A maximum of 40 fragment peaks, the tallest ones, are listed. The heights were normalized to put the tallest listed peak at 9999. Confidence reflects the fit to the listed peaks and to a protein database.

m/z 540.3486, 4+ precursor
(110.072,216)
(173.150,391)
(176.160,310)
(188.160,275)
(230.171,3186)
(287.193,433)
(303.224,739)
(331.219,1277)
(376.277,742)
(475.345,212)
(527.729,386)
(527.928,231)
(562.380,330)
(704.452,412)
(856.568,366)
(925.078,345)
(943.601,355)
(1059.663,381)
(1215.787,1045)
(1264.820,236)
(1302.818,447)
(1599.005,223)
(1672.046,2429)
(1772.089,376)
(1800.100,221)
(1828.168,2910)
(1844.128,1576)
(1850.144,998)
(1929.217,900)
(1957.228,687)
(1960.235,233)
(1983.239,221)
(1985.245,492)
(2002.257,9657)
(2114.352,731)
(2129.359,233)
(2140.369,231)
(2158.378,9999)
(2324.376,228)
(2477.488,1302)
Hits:
- [+229.1629]-TPAK[+229.1629]SPGK[+229.1629]AASVK[+229.1629] 0.99
Precursor mass error: -0.2 ppm | Share of listed intensity explained: 48% | Bonds covered: 7 of 12 | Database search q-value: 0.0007 | Protein match: Heterochromatin protein 1-binding protein 3 (HP1BP3, Q5SSJ5) | Protein positions: 461-473 | Protein's organism: Homo sapiens | Neutral mass: 2157.365 Da | Residues the ladder does not order: P2-K4, P6-K8
Marked peaks:
(110.072,216) unassigned
(173.150,391) unassigned
(176.160,310) unassigned
(188.160,275) unassigned
(230.171,3186) whole tag
(287.193,433) unassigned
(303.224,739) a1
(331.219,1277) b1
(376.277,742) y1
(475.345,212) y2
(527.729,386) unassigned
(527.928,231) unassigned
(562.380,330) y3
(704.452,412) y5
(856.568,366) b4
(925.078,345) unassigned
(943.601,355) b5
(1059.663,381) unassigned
(1215.787,1045) y8
(1264.820,236) unassigned
(1302.818,447) y9
(1599.005,223) unassigned
(1672.046,2429) unassigned
(1772.089,376) unassigned
(1800.100,221) unassigned
(1828.168,2910) y12
(1844.128,1576) unassigned
(1850.144,998) unassigned
(1929.217,900) unassigned
(1957.228,687) unassigned
(1960.235,233) unassigned
(1983.239,221) unassigned
(1985.245,492) unassigned
(2002.257,9657) unassigned
(2114.352,731) unassigned
(2129.359,233) unassigned
(2140.369,231) unassigned
(2158.378,9999) precursor
(2324.376,228) unassigned
(2477.488,1302) unassigned

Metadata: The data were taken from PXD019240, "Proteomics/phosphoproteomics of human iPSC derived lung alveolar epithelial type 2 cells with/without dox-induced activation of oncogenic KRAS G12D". Taxonomy: Homo sapiens. Experimental condition: strain: iPSC line with NKX2-1 GFP and SFTPC tdTomato reporters; material: iPSC-derived alveolar epithelial type 2 cells; genotype: doxycycline-inducible KRAS G12D in AAVS1; extract: whole proteome; tmt mix: doxycycline vs vehicle. Protease for the digest: trypsin. Spectra were acquired on Q Exactive HF-X. Peaks come from MaxQuant's processed lists, in which most multiply charged fragments are given as 1+.